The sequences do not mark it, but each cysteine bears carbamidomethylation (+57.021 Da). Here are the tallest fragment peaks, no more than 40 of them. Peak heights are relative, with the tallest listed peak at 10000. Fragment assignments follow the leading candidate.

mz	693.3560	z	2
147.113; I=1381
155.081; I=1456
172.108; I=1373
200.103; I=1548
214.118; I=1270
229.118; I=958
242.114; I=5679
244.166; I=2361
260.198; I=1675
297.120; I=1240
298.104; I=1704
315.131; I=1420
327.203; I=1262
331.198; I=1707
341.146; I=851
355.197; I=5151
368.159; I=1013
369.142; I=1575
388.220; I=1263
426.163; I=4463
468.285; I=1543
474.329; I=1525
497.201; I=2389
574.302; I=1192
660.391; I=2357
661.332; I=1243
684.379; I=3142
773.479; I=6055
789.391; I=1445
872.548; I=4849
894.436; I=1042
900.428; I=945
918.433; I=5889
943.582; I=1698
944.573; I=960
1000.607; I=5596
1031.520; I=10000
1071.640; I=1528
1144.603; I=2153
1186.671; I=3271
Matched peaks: y1 (147.11), y2 (244.17), y3 (331.20), y4 (388.22), y5 (574.30), y6 (661.33), y7 (789.39), y8 (918.43), y9 (1031.52), y10 (1144.60), b2 (242.11), b3 (355.20), b4 (468.29), y8-H2O (900.43), a2 (214.12), a3 (327.20)
Candidate: [+27.9949]-NVILEQSWGSPK
Confidence: 0.85
Could also be: something unlisted (0.15)
Theoretical neutral mass: 1384.6987 Da; Bonds covered: 10 of 11; Neutral mass: 1384.697 Da; Residues the ladder does not order: N1-V2

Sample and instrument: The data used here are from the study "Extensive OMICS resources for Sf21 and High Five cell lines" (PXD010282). Organisms in this study: Spodoptera frugiperda and Trichoplusia ni. Sample details: strain: High Five; material: cells; extract: tryptic peptides, high pH reversed-phase prefractionated; method: MaxQuant Andromeda peak list, HCD FTMS. For digestion, trypsin was used. Where isotope peaks gave a fragment's charge, it was converted to its singly charged m/z.